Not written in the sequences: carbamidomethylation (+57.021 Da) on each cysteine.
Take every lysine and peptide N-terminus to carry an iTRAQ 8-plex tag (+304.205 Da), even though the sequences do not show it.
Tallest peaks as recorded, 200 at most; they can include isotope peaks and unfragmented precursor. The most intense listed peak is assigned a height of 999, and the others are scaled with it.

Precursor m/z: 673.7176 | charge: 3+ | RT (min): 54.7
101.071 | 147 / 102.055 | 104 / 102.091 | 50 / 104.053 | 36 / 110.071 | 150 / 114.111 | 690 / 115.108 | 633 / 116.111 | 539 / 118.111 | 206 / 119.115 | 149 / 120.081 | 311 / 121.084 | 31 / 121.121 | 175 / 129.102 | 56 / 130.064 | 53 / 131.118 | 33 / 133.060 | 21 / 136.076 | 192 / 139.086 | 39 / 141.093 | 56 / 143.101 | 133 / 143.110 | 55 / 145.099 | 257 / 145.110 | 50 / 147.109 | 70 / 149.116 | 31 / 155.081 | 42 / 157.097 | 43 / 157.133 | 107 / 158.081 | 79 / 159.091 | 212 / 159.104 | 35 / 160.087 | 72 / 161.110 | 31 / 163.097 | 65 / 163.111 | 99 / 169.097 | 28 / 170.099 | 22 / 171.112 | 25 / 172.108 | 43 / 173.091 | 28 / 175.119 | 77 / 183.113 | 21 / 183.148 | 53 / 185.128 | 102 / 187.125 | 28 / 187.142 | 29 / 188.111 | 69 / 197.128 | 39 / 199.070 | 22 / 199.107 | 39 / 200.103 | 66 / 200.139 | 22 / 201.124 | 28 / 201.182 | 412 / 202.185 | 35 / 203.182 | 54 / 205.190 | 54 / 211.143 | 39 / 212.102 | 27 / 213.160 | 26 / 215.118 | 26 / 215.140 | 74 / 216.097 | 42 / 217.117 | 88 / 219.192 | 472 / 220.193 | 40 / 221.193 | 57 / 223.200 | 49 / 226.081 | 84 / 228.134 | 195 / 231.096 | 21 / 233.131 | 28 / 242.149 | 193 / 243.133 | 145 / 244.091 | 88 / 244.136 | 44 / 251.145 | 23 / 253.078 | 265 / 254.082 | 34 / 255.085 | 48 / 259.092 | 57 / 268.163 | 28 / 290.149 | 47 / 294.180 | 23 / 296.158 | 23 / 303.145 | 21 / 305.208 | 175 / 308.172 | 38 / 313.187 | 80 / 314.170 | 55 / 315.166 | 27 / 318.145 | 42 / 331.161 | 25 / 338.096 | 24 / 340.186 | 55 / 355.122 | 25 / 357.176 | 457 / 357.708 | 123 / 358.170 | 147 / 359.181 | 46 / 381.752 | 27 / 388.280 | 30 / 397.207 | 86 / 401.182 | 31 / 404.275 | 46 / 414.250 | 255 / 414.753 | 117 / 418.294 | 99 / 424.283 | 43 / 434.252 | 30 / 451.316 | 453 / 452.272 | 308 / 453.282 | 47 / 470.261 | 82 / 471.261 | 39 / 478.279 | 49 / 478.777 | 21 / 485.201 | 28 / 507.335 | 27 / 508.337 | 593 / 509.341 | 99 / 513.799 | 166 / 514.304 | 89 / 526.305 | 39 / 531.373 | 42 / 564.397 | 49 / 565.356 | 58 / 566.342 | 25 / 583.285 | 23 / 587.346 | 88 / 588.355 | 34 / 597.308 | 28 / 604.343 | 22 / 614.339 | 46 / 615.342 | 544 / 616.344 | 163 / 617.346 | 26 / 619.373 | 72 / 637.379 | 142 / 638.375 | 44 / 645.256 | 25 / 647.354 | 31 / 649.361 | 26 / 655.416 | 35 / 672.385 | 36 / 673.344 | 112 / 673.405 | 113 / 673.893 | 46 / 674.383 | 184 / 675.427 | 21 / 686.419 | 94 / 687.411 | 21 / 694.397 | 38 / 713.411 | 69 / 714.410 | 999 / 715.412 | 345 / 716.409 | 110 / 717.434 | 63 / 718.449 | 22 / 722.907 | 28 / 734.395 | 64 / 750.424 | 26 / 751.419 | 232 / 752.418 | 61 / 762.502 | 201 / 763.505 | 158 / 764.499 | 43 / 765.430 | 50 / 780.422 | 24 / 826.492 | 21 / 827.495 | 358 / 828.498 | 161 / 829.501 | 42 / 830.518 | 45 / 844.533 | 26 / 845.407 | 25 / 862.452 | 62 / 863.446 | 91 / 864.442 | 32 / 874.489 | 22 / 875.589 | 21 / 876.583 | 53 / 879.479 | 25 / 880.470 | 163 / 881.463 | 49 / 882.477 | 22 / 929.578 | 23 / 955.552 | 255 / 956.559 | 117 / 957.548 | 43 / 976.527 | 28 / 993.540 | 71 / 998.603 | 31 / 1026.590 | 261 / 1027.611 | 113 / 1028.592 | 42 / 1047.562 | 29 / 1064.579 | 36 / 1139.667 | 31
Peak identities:
y1 +K: 451.316
y2 +G: 508.337
y3 +E: 637.379
y4 +N: 751.419
y5 +E: 880.470
y6 +L: 993.540
y7 +A: 1064.579
b2 +FY: 615.342
b3 +V: 714.410
b4 +I: 827.495
b5 +Q: 955.552
b6 +A: 1026.590
b7 +L: 1139.667
y3-H2O: 619.373
y4-NH3: 734.395
y5-H2O: 862.452
y5-NH3: 863.446
y6-NH3: 976.527
y7-NH3: 1047.562
a1: 424.283
a2: 587.346
a3: 686.419
int(ALE-H2O): 296.158
int(IQA): 313.187
int(ALE): 314.170
int(LEN): 357.176
Q immonium: 101.071
E immonium: 102.055
Y immonium: 136.076
reporter ion: 114.111
reporter ion: 115.108
reporter ion: 116.111
reporter ion: 118.111
reporter ion: 119.115
reporter ion: 121.121
y2 isotope: 509.341
b2 isotope: 616.344
b2 2nd isotope: 617.346
b3 isotope: 715.412
b3 2nd isotope: 716.409
y4 isotope: 752.418
b4 isotope: 828.498
b4 2nd isotope: 829.501
y5-NH3 isotope: 864.442
b5 isotope: 956.559
Ranked matches:
1. FYVIQALENEGK (99%)
Monoisotopic mass: 2018.1298 Da | Cleavages seen: 10 of 11 | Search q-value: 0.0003 | Source protein: NAD(+) ADP-ribosyltransferase (C7M84_003327, A0A3R7PNU5) | Location: 137-148 | Species: Penaeus vannamei | Measured neutral mass: 2018.131 Da

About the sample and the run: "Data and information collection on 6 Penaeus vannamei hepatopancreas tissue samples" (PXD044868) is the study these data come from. Source organism: Penaeus vannamei. Experimental condition: material: hepatopancreas; treatment: white spot syndrome virus infection; time: 12 h post infection. Protein digestion was performed with trypsin. Data acquired on Q Exactive HF.